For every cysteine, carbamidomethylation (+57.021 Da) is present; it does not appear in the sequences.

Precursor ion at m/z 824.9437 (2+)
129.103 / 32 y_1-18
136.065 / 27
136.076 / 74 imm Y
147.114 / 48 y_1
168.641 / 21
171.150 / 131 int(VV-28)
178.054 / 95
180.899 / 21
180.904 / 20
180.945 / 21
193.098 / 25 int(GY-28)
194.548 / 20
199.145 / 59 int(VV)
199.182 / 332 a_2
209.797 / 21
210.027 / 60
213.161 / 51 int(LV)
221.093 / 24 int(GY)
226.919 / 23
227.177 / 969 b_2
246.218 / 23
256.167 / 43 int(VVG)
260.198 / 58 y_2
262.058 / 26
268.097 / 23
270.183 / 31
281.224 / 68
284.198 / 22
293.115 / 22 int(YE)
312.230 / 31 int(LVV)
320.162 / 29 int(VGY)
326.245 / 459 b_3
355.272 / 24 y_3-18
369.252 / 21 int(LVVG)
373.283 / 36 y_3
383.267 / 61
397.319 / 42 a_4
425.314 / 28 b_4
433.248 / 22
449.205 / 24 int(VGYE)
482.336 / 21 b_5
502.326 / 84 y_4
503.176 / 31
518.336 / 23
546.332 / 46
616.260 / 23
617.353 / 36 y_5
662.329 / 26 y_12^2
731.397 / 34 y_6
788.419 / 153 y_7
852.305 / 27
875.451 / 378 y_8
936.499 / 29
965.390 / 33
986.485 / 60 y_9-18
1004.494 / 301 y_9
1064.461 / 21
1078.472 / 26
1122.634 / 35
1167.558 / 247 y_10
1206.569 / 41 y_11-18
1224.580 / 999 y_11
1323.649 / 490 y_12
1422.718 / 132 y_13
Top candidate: LLVVGYESGNDEILK
Probability: 99%
PTMs: none
Chemical formula: C74H121N17O25
Mass error: +0.5 ppm
Matched intensity: 86%
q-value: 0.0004
Order not fixed by the main ion series: none

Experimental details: The sample material stems from Candidatus Kuenenia stuttgartensis. Sample details: run type: fraction series; strain: CSTR1; material: cell extract; extract: size exclusion fraction F4 (0.5 mL); fraction: F4. Enzymatic digestion was performed using trypsin. MS2 spectra: HCD, acquired on Orbitrap Fusion.